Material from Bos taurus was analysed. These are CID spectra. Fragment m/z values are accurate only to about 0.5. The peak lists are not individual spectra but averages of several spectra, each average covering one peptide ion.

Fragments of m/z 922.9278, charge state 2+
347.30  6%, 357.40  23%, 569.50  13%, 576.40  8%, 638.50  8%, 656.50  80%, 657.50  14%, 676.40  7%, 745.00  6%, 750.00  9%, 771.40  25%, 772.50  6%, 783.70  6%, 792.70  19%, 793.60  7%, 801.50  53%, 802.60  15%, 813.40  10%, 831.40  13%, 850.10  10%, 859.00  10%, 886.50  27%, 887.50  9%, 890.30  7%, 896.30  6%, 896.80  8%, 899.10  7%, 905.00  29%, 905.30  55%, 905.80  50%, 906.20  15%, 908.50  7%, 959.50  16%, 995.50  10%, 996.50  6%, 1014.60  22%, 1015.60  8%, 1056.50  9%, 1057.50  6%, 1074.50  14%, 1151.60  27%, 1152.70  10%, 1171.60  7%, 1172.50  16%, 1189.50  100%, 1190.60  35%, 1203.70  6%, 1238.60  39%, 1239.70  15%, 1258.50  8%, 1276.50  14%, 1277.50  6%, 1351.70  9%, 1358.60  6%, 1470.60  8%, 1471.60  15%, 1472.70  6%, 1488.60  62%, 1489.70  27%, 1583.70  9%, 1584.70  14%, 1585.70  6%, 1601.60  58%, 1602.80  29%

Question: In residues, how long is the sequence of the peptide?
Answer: It has 16 residues.

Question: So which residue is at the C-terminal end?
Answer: Lysine, symbol K.

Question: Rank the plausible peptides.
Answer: NECFLSHKDDSPDLPK, very high, 99%

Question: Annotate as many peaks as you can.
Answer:
357.40	y3
569.50	y5
656.50	y6
771.40	y7
886.50	y8
1014.60	y9
1151.60	y10
576.40	y10++
1238.60	y11
1351.70	y12
750.00	y13++
347.30	b3
831.40	b7
959.50	b8
1074.50	b9
1189.50	b10
1276.50	b11
1488.60	b13
745.00	b13++
850.10	b15++
813.40	b7-H2O
1056.50	b9-H2O
1171.60	b10-H2O
1172.50	b10-NH3
1258.50	b11-H2O
1470.60	b13-H2O
1471.60	b13-NH3
1583.70	b14-H2O
801.50	y14++ or b14++
1584.70	b14-NH3 or y14-NH3
1601.60	y14 or b14
657.50	y6 isotope
772.50	y7 isotope
887.50	y8 isotope
1015.60	y9 isotope
1152.70	y10 isotope
1190.60	b10 isotope
1239.70	y11 isotope
1277.50	b11 isotope
1472.70	b13-NH3 isotope
1489.70	b13 isotope

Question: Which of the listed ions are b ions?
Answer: b3, b7, b8, b9, b10, b11, b13 and b15.

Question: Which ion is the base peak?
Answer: mz=1189.50; ion=b10; description=the first 10 residues (NECFLSHKDD), charge 1+